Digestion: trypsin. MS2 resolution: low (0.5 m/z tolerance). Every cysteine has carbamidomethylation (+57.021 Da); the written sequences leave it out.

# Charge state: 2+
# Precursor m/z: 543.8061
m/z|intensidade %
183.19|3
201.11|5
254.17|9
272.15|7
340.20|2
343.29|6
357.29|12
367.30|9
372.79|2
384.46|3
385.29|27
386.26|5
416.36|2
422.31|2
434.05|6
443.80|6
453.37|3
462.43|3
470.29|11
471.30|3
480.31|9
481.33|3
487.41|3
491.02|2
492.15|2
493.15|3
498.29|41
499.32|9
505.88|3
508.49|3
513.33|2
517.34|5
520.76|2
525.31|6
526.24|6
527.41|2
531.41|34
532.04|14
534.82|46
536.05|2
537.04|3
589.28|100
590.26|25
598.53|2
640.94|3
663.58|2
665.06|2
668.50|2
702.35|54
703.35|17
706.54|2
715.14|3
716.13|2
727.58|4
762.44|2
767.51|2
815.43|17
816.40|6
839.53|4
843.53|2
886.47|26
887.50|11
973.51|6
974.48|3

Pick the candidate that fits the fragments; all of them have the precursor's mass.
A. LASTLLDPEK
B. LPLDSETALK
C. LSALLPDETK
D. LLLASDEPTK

Chosen: C (LSALLPDETK). Compare the matched b and y ions: 6 for A, 3 for B, 13 for C and 6 for D.

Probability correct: 99%
Ions assigned: 589.28 [y5], 702.35 [y6], 815.43 [y7], 886.47 [y8], 443.80 [y8^2+], 973.51 [y9], 201.11 [b2], 272.15 [b3], 385.29 [b4], 498.29 [b5], 839.53 [b8], 183.19 [b2-H2O], 254.17 [b3-H2O], 367.30 [b4-H2O], 480.31 [b5-H2O], 357.29 [a4], 470.29 [a5], 534.82 [prec-H2O^2+], 386.26 [b4 iso1], 481.33 [b5-H2O iso1], 499.32 [b5 iso1], 590.26 [y5 iso1], 703.35 [y6 iso1], 816.40 [y7 iso1], 887.50 [y8 iso1], 974.48 [y9 iso1]